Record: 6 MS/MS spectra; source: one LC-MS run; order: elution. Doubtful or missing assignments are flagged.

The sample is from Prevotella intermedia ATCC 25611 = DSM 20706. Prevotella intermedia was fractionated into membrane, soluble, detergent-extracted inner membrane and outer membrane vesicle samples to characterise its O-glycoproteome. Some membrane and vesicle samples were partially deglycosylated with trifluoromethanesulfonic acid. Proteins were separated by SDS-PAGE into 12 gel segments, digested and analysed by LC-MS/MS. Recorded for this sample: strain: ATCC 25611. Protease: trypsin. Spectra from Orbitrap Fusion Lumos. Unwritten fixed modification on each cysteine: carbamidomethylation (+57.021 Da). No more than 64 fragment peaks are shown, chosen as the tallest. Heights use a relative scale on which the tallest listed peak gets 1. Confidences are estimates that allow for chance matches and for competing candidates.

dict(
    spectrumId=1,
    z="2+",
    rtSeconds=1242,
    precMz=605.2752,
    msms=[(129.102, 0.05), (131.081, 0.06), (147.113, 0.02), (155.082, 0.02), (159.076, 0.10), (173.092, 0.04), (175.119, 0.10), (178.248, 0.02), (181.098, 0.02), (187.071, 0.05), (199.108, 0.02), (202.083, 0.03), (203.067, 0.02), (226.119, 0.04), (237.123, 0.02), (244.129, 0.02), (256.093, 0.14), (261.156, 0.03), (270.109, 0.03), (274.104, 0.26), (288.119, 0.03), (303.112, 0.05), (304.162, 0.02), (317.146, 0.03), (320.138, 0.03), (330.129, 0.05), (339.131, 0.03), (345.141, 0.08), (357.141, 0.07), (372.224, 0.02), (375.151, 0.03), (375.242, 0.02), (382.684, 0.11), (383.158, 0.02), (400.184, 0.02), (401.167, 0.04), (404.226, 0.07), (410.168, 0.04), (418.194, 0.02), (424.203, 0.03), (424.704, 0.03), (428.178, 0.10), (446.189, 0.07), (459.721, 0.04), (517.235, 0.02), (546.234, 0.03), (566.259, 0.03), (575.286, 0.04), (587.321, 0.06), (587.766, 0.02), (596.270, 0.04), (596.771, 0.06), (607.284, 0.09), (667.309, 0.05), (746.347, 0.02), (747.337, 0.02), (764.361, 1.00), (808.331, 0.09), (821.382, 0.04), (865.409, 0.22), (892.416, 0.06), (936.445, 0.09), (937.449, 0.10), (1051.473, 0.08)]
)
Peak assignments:
* 175.119 = y1 +R
* 304.162 = y2 +E
* 566.259 = y4 +M(+31.99)V
* 667.309 = y5 +T
* 764.361 = y6 +P
* 382.684 = y6(2+)
* 865.409 = y7 +T
* 936.445 = y8 +A
* 1051.473 = y9 +D
* 159.076 = b2 +AS
* 274.104 = b3 +D
* 345.141 = b4 +A
* 446.189 = b5 +T
* 746.347 = y6-18
* 747.337 = y6-17
* 424.203 = y7-18(2+)
* 459.721 = y8-18(2+)
* 517.235 = y9-18(2+)
* 256.093 = b3-18
* 428.178 = b5-18
* 131.081 = a2
* 317.146 = a4
* 418.194 = a5
* 596.270 = prec-18(2+)
* 155.082 = int(AT-18)
* 173.092 = int(AT)
* 181.098 = int(TP-18)
* 187.071 = int(DA)
* 199.108 = int(TP)
* 203.067 = int(SD)
* 270.109 = int(DAT-18)
* 288.119 = int(DAT)
* 375.151 = int(SDAT)
* 424.704 = y7-18(2+) 13C
* 596.771 = prec-18(2+) 13C
* 937.449 = y8 13C
Proposed peptide: ASDATPTM(+31.99)VER - 0.85; or something else - 0.15
Error: +1.3 ppm | Share of listed intensity explained: 74% | Bond coverage: 8 of 10 | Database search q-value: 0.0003

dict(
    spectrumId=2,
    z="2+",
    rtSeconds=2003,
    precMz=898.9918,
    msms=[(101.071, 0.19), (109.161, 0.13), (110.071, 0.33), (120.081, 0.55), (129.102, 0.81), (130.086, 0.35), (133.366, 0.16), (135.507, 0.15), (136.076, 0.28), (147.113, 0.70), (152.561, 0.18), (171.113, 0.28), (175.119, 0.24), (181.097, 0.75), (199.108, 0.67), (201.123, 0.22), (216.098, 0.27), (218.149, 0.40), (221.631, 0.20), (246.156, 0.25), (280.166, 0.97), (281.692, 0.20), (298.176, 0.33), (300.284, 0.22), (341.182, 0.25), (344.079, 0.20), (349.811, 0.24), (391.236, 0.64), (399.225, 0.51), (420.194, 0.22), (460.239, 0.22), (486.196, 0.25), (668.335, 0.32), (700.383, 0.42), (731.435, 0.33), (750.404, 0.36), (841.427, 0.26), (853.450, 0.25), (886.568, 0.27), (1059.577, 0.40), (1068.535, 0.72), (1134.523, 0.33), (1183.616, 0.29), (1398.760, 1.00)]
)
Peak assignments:
* 147.113 = y1 +K
* 218.149 = y2 +A
* 731.435 = y7
* 1398.760 = y13
* 750.404 = y14(2+) +T
* 199.108 = b2 +(+26.02)-AT
* 298.176 = b3 +V
* 399.225 = b4 +T
* 853.450 = b8
* 129.102 = y1-18
* 130.086 = y1-17
* 201.123 = y2-17
* 181.097 = b2-18
* 280.166 = b3-18
* 171.113 = a2
* 341.182 = int(PDK)
* 668.335 = int(PDKNNV)
Proposed peptide: (+26.02)-ATVTPDKNNVATLDLAK - 0.40; or something else - 0.60

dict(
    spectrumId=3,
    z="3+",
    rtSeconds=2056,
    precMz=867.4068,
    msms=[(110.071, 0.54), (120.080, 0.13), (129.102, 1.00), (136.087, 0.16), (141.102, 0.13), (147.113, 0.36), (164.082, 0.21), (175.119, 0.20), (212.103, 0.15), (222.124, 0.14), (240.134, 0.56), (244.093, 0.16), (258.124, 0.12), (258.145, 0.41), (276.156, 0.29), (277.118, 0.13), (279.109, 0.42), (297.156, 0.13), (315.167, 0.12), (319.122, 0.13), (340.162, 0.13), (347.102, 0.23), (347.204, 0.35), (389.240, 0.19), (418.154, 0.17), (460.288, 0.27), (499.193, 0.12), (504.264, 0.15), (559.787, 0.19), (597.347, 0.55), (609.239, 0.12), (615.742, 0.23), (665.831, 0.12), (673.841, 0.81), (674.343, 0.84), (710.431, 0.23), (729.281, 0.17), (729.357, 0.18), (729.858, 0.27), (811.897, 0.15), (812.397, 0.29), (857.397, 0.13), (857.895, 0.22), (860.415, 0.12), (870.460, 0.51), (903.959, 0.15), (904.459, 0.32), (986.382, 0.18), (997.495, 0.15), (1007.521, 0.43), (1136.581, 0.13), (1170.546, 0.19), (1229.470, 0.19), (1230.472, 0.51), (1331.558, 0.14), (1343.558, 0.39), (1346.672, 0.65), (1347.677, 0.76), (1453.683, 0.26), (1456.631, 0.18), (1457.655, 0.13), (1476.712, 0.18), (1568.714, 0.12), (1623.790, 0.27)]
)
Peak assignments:
* 175.119 = y1 +R
* 347.204 = y3 +TA
* 460.288 = y4 +I
* 597.347 = y5 +H
* 710.431 = y6 +I
* 870.460 = y7 +C
* 1007.521 = y8 +H
* 504.264 = y8(2+)
* 1347.677 = y11 +PDQ
* 674.343 = y11(2+)
* 1476.712 = y12 +E
* 1623.790 = y13 +F
* 812.397 = y13(2+)
* 904.459 = y15(2+) +AI
* 997.495 = y16(2+) +W
* 1170.546 = y19(2+) +GEC
* 258.145 = b2 +EK
* 315.167 = b3 +G
* 559.787 = y9-17(2+)
* 665.831 = y11-17(2+)
* 729.858 = y12-18(2+)
* 240.134 = b2-18
* 297.156 = b3-18
* 860.415 = prec-18(3+)
* 244.093 = int(DQ)
* 258.124 = int(WA)
* 277.118 = int(FE)
* 347.102 = int(GEC)
* 418.154 = int(CWA)
* 110.071 = imm. H
* 120.080 = imm. F
Proposed peptide: EKGECWAIFEPDQHCIHITAR via the M+3 peak - 0.99
Share of listed intensity explained: 52% | Bond coverage: 14 of 20 | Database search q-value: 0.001 | Protein: Uncharacterized protein (CTI16_07380, A0AAJ3RNI1) | Protein positions: 208-228 | Organism: Prevotella intermedia

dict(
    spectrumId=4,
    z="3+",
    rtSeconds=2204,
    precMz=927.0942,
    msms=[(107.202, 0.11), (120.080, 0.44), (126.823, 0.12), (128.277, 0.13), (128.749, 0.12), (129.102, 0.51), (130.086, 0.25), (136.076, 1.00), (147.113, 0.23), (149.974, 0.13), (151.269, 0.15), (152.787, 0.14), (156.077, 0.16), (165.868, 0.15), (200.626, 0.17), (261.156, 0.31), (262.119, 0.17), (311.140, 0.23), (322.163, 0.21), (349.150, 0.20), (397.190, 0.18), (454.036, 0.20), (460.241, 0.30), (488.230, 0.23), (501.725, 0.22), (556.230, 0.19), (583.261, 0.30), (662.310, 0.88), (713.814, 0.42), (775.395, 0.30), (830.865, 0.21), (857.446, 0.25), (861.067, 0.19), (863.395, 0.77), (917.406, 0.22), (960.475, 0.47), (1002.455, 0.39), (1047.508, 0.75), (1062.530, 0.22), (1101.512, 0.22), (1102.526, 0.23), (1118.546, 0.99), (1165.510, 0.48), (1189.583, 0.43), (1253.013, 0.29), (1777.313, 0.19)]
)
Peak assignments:
* 147.113 = y1 +K
* 261.156 = y2 +N
* 662.310 = y6
* 775.395 = y7 +I
* 960.475 = y9 +GQ
* 1047.508 = y10 +S
* 1118.546 = y11 +A
* 1189.583 = y12 +A
* 1002.455 = b8
* 501.725 = b8(2+)
* 1165.510 = b9 +Y
* 583.261 = b9(2+)
* 713.814 = b11(2+) +FN
* 830.865 = b13(2+) +YA
* 129.102 = y1-18
* 130.086 = y1-17
* 1101.512 = y11-17
* 262.119 = int(FN)
* 311.140 = int(YF)
* 349.150 = int(NYA)
* 120.080 = imm. F
* 136.076 = imm. Y
Proposed peptide: KHNDM(+15.99)FNVYFNYAASGQISQDANK via the M+1 peak - 0.85; or something else - 0.15
Share of listed intensity explained: 65% | Bond coverage: 11 of 23 | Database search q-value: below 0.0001

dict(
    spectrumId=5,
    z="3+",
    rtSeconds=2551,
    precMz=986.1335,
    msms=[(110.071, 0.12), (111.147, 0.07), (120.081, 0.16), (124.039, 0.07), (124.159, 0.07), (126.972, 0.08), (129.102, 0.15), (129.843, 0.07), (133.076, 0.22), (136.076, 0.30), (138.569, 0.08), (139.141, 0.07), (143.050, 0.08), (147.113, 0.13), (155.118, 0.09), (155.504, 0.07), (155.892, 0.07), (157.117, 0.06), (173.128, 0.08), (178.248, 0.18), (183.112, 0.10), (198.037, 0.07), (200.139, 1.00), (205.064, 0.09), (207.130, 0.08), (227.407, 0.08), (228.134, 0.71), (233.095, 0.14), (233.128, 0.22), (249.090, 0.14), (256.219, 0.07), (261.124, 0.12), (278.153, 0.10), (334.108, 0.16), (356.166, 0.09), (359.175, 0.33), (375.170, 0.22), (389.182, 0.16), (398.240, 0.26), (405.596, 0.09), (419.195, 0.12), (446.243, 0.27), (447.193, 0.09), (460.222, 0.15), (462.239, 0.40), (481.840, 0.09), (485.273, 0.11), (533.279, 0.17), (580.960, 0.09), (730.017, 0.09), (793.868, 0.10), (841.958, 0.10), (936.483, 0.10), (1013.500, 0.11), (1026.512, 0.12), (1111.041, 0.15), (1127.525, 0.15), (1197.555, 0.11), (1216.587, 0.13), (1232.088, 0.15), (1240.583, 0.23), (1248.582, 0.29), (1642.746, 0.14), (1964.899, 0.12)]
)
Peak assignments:
* 147.113 = y1 +K
* 462.239 = y4 +PAM(+15.99)
* 1013.500 = y9
* 1964.899 = y17
* 1248.582 = y22(2+)
* 228.134 = b2 +NL
* 359.175 = b3 +M
* 460.222 = b4 +T
* 129.102 = y1-18
* 398.240 = y4-64
* 485.273 = y5-64
* 1216.587 = y22-64(2+)
* 200.139 = a2
* 419.195 = int(TPYG)
* 110.071 = imm. H
* 136.076 = imm. Y
Proposed peptide: NLMTPYGTLNNHTQLEDLSTYSPAM(+15.99)K via the M+1 peak - 0.40; or NLMTPYGTLNNHTQLEDLSTYSP(+15.99)AMK via the M+1 peak - 0.25; or NLMTPYGTLNNH(+15.99)TQLEDLSTYSPAMK via the M+1 peak - 0.20; or something else - 0.15

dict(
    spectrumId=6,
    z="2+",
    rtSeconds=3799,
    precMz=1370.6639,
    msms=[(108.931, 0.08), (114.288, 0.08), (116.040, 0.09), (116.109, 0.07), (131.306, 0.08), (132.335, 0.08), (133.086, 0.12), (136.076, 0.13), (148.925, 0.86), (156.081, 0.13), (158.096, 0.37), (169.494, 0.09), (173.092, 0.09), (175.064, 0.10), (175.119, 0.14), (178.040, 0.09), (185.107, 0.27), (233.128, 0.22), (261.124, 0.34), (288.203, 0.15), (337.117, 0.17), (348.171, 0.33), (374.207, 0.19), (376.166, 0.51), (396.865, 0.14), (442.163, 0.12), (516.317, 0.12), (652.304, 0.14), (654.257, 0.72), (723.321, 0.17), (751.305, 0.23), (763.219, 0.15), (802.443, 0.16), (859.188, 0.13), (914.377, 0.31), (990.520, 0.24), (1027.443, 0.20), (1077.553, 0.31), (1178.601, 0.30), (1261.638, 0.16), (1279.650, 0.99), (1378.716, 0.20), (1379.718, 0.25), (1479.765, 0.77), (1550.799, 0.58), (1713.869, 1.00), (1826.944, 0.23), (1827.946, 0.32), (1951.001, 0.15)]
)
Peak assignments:
* 175.119 = y1 +R
* 288.203 = y2 +L
* 516.317 = y4 +VE
* 802.443 = y7 +GQT
* 990.520 = y9 +ST
* 1077.553 = y10 +S
* 1178.601 = y11 +T
* 1279.650 = y12 +T
* 1378.716 = y13 +V
* 1479.765 = y14 +T
* 1550.799 = y15 +A
* 1713.869 = y16 +Y
* 1826.944 = y17 +I
* 376.166 = b2 +(+26.02)-WY
* 654.257 = b4 +YD
* 751.305 = b5 +P
* 914.377 = b6 +Y
* 1261.638 = y12-18
* 185.107 = a1
* 348.171 = a2
* 173.092 = int(AT)
* 233.128 = int(PY-28)
* 261.124 = int(PY)
* 374.207 = int(PYI)
* 442.163 = int(YYD)
* 136.076 = imm. Y
* 1379.718 = y13 13C
* 1827.946 = y17 13C
Proposed peptide: (+26.02)-WYYDPYIYATVTTSSTGQTVELR - 0.90
Error: +2.3 ppm | Share of listed intensity explained: 73% | Bond coverage: 16 of 22 | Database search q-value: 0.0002